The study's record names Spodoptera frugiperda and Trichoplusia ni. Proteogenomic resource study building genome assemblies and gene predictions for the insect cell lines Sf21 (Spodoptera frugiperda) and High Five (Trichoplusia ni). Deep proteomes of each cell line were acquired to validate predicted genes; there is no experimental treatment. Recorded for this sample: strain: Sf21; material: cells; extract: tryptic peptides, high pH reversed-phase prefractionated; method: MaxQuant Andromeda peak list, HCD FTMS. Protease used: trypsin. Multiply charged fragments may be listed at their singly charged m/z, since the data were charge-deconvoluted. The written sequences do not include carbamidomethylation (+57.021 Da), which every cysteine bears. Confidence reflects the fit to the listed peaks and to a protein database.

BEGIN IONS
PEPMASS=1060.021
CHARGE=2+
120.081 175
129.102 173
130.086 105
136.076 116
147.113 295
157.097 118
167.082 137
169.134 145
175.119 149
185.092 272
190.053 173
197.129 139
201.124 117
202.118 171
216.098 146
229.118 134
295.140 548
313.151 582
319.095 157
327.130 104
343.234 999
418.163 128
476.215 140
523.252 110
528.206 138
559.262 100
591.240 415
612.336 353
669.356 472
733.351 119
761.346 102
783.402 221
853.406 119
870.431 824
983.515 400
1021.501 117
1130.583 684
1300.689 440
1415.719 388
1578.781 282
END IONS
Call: LDPSQYDGLFISNGPGDPVK
Est. probability: 99%
Lower-ranked matches: nothing close
PTMs: none; Chemical formula: C95H143N23O32; Calculated monoisotopic mass: 2118.0269 Da; Intensity explained: 87%; Order not fixed by the main ion series: L1-D2, P3-Q5, G8-L9, P15-D17, P18-V19
Ion assignments: 120.081: imm F | 129.102: y1-H2O | 130.086: y1-NH3 | 136.076: imm Y | 147.113: y1 | 157.097: int(PS-CO) | 167.082: int(PS-H2O) | 169.134: int(PV-CO) | 185.092: int(PS) | 197.129: int(PV) | 201.124: a2 | 216.098: int(SQ) | 229.118: b2 | 295.140: int(PSQ-H2O) | 313.151: int(PSQ) | 327.130: int(GPGD) | 343.234: y3 | 476.215: int(PSQY) | 523.252: b5-H2O | 591.240: int(PSQYD) | 612.336: y6 | 669.356: y7 | 783.402: y8 | 853.406: y9-NH3 | 870.431: y9 | 983.515: y10 | 1130.583: y11 | 1300.689: y13 | 1415.719: y14 | 1578.781: y15